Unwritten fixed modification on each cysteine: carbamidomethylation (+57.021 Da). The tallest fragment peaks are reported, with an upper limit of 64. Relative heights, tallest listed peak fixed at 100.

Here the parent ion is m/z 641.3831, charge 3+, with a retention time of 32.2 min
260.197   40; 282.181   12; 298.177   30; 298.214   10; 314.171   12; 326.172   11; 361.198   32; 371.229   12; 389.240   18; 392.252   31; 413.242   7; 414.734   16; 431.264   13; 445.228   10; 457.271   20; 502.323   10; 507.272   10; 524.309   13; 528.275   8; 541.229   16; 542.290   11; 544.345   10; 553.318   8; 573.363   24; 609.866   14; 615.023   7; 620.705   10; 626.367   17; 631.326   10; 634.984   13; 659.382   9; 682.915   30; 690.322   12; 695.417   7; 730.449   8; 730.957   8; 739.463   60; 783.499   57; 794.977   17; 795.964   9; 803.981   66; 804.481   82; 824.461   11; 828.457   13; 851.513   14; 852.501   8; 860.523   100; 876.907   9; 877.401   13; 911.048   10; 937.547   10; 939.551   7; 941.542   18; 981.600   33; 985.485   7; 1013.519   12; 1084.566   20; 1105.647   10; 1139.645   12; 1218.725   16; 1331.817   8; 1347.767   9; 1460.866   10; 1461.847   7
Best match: TTLEINRLPTPIAIELK
Certainty: 0.99
Next best: none
PTMs: none; Formula: C87H152N22O26; Calculated mass: 1921.1248 Da; Mass error: +1.4 ppm; Intensity explained: 65%; Bond coverage: 12 of 16; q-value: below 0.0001; Order not fixed by the main ion series: N6-R7, P9-T10, P11-I12, L16-K17
Peak identities:
860.523: y15²⁺
804.481: y14²⁺ isotope
803.981: y14²⁺
739.463: y13²⁺
783.499: y7
260.197: y2
981.600: y9
392.252: y7²⁺
682.915: y12²⁺
298.177: b3-H2O
573.363: y5
389.240: y3
941.542: b8
794.977: y14-H2O²⁺
414.734: b7²⁺
851.513: y15-H2O²⁺
828.457: b7
524.309: internal-PIAIE
282.181: internal-PIA
314.171: internal-AIE
1139.645: b10
371.229: y3-H2O
911.048: y16²⁺
445.228: b4
502.323: y4
298.214: internal-IAI
730.957: y13-H2O²⁺ isotope
730.449: y13-H2O²⁺

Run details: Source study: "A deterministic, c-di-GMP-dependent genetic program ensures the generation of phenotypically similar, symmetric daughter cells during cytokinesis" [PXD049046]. The sample was prepared from Myxococcus xanthus. Cleaved with trypsin. Acquisition: HCD on Orbitrap Exploris 480.